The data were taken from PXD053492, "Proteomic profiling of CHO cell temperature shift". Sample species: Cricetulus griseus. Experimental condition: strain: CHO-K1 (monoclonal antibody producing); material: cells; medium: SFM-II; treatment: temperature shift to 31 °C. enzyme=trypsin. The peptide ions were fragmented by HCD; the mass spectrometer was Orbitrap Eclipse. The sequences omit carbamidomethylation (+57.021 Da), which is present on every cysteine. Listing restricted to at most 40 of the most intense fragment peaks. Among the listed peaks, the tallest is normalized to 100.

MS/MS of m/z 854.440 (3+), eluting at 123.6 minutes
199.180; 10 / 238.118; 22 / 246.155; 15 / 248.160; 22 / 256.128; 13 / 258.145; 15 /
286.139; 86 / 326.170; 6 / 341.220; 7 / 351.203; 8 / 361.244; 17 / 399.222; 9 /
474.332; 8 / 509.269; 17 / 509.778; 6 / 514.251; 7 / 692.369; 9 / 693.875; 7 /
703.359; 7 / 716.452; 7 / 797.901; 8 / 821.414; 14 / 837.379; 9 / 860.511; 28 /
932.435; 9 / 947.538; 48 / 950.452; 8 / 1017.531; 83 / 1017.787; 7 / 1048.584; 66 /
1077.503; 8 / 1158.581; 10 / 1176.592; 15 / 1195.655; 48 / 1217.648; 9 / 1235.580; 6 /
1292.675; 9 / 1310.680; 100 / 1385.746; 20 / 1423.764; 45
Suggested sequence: VTASGPGLSSYGVPASLPVEFAIDAR
Estimated confidence: fairly high, 90%
Other contenders: n/a
Mods: none
Calculated monoisotopic mass: 2560.3173 Da
Bonds covered: 7 of 25
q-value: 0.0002
Fragment matches:
  238.118 internal PAS-H2O
  246.155 y2
  256.128 internal PAS
  258.145 internal GLS
  326.170 internal PVE
  509.269 y9++
  692.369 y6
  821.414 y7
  1017.531 y9
  1077.503 b12
  1158.581 b13-H2O
  1176.592 b13
  1217.648 y11
  1385.746 y13
Probably co-isolated: DGIIDFTSGSELLITK (2+, m/z 854.95): y2 248.160, b3 286.139, y3 361.244, b4 399.222, b5 514.251, y6 716.452, y8 860.511, y9 947.538, y10 1048.584, y11 1195.655, b12 1235.580, y12 1310.680, y13 1423.764